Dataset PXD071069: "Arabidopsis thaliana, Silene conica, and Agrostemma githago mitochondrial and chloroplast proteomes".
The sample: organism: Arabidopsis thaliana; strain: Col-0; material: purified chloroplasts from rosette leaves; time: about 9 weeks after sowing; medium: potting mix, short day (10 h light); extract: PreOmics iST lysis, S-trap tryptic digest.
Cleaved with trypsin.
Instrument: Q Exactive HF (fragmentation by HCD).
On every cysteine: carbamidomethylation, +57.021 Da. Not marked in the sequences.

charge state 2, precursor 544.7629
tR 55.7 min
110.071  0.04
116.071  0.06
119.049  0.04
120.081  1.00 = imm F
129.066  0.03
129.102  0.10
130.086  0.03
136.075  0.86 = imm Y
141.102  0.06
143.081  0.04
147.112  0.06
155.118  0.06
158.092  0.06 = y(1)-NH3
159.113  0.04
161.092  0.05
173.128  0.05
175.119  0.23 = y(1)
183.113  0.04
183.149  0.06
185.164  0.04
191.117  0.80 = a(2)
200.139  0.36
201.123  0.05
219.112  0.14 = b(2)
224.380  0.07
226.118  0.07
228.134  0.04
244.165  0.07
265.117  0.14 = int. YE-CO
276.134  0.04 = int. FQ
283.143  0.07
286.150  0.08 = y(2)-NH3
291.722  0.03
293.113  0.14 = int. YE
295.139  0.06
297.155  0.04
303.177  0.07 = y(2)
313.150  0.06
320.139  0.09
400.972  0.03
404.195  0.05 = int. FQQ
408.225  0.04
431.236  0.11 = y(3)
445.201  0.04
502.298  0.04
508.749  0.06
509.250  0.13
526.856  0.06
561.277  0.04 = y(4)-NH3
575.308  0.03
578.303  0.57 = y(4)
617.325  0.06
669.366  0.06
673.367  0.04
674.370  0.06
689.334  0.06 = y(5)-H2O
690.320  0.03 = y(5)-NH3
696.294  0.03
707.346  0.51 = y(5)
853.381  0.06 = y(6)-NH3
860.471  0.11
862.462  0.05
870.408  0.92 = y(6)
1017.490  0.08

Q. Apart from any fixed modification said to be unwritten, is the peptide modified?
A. No reportable modification.

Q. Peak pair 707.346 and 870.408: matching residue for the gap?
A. Between the peaks lies a gap of 163.062, matching tyrosine (Y), for which the residue mass is 163.063.

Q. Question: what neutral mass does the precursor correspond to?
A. 1087.511 Da, found by subtracting 1.00728 from the m/z and multiplying the difference by 2.

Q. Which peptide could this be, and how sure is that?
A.
1) AFYEFQQR (confidence 0.99)

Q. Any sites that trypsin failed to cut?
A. None.